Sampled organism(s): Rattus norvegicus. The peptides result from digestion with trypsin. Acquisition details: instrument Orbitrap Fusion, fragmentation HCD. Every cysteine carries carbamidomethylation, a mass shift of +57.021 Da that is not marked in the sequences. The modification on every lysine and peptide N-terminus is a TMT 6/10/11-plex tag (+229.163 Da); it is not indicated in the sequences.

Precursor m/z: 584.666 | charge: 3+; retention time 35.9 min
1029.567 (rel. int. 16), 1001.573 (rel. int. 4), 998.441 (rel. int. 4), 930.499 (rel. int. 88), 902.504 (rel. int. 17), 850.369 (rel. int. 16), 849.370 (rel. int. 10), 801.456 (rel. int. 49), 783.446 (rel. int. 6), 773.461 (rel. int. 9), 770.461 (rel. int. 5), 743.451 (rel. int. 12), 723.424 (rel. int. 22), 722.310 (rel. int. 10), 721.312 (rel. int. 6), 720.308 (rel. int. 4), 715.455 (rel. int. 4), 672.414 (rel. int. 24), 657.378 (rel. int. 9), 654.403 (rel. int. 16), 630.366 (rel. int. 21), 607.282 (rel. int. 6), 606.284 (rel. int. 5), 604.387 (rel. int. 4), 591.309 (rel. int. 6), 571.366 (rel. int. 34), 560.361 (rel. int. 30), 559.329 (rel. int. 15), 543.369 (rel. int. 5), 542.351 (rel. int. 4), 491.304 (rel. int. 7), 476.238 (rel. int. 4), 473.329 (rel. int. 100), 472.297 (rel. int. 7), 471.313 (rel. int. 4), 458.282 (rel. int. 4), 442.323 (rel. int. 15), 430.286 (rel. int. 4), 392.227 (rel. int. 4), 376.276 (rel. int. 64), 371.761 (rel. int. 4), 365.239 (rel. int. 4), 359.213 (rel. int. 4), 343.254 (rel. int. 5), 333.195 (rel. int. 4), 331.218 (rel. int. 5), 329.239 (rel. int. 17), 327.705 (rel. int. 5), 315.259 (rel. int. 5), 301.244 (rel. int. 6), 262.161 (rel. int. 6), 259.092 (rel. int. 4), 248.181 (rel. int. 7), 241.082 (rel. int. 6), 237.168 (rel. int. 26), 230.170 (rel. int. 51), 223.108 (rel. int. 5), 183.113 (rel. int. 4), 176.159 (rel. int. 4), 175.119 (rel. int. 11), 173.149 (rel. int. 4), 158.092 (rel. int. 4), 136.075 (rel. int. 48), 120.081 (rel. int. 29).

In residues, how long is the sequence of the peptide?
The peptide has 11 residues.

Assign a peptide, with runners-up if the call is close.
VLETEEVYSPK
Confidence: 99%

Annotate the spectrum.
136.075 = Imm-Y, 230.170 = intact tag, 237.168 = y_2 2+, 241.082 = internal-EE-H2O, 259.092 = internal-EE, 301.244 = a_1, 329.239 = b_1, 376.276 = y_1, 442.323 = b_2, 473.329 = y_2, 542.351 = y_3-H2O, 543.369 = a_3, 560.361 = y_3, 571.366 = b_3, 654.403 = b_4-H2O, 672.414 = b_4, 723.424 = y_4, 773.461 = a_5, 783.446 = b_5-H2O, 801.456 = b_5, 902.504 = a_6, 930.499 = b_6, 1001.573 = a_7, 1029.567 = b_7

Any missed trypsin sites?
The peptide contains none.

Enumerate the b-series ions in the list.
b1, b2, b3, b4, b5, b6 and b7.